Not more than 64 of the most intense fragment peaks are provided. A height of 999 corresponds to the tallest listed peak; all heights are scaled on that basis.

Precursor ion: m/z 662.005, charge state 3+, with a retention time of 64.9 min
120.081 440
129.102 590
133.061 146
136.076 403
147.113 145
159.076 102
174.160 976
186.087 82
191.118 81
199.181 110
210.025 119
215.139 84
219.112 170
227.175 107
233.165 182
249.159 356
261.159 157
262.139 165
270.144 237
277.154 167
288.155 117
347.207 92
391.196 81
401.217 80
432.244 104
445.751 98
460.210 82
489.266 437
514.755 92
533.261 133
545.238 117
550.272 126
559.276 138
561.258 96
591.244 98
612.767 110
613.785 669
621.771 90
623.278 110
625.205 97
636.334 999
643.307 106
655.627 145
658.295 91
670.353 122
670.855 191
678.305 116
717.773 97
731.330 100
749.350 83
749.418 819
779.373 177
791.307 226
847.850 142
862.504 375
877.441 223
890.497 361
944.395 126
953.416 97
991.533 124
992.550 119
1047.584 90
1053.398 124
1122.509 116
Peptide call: YLNSAEASTGQIIFGGIDK - 99%
Calculated mass: 1982.9949 Da; Matched intensity: 43%; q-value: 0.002
What each peak is:
m/z 120.08: imm F
m/z 129.10: y1-H2O
m/z 136.08: imm Y
m/z 147.11: y1
m/z 249.16: a2
m/z 262.14: y2
m/z 277.15: b2
m/z 391.20: b3
m/z 432.24: y4
m/z 489.27: y5
m/z 636.33: y6
m/z 678.31: b6
m/z 731.33: b7-H2O
m/z 749.35: b7
m/z 749.42: y7
m/z 862.50: y8
m/z 1047.58: y10
m/z 1122.51: b11

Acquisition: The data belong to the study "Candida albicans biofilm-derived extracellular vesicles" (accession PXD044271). Organism of origin: Candida albicans. The sample: strain: SC5314; material: biofilm-derived extracellular vesicles; medium: RPMI 1640 with HEPES; time: 48 h biofilm growth. Proteins were subjected to digestion with trypsin. MS used: Q Exactive HF.